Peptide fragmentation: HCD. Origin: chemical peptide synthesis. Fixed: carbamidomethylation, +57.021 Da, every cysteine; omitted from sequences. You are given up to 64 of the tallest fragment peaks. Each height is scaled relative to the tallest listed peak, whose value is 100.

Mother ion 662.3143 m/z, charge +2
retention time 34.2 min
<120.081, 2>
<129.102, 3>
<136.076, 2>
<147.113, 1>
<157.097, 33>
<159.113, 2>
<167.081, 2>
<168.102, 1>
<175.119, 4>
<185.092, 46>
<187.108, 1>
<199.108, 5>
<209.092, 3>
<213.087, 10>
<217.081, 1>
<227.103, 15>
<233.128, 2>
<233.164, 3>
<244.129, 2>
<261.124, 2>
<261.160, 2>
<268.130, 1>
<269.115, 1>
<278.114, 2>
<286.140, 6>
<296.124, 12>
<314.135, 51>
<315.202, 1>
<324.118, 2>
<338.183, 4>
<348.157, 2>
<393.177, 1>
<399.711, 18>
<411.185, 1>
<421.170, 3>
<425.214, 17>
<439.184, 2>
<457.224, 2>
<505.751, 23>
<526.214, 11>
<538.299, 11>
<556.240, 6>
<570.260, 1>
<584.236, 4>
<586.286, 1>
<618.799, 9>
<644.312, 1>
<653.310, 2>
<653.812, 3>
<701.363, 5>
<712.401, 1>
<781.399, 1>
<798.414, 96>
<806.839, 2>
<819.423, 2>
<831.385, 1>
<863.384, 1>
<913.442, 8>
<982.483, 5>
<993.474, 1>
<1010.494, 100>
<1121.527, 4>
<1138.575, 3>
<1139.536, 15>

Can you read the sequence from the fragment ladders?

Neutral precursor mass: 1322.614 Da, from m/z 662.3143 at charge 2+.

Reading the y ions from the C-terminus, with water plus a proton (19.018) as the start:
y1 175.119: +156.101 = R
y2 338.183: +163.064 = Y
y3 425.214: +87.031 = S
y4 538.299: +113.085 = L/I
y5 701.363: +163.064 = Y
y6 798.414: +97.051 = P
y7 913.442: +115.028 = D
y8 1010.494: +97.052 = P
y9 1139.536: +129.042 = E
Final y -> MH+: 184.09 = a gap that fits P + S (order open)

Series: b; read from: N-terminus; start: a proton (1.007):
b2 185.092: +184.085 = a gap that fits P + S (order open)
b3 314.135: +129.043 = E
b4 411.185: +97.050 = P
b5 526.214: +115.029 = D

What the steps support is (184.085 Da)EPDPYLSYR; they leave the rest open. Read L as L or I.

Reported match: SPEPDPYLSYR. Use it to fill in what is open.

SP weighs 184.085, for the gap of 184.085.
Calculated mass 1322.614 Da; observed 1322.614 Da.

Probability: 99%
Assigned peaks: Y immonium at 136.076, a2+ at 157.097, b2-H2O+ at 167.081, y1+ at 175.119, b2+ at 185.092, int. PE-CO at 199.108, int. PE-H2O at 209.092, int. PD at 213.087, int. PE at 227.103, int. PY-CO at 233.128, int. PY at 261.124, a3+ at 286.140, b3-H2O+ at 296.124, b3+ at 314.135, y2+ at 338.183, b4-H2O+ at 393.177, y6++ at 399.711, b4+ at 411.185, y3+ at 425.214, int. PEPD at 439.184, y7++ at 457.224, y8++ at 505.751, b5+ at 526.214, y4+ at 538.299, int. PDPYL at 586.286, y10++ at 618.799, precursor-H2O++ at 653.310, precursor-H2O++ isotope at 653.812, y5+ at 701.363, y6+ at 798.414, y7+ at 913.442, y8-NH3+ at 993.474, y8+ at 1010.494, y9-H2O+ at 1121.527, y9+ at 1139.536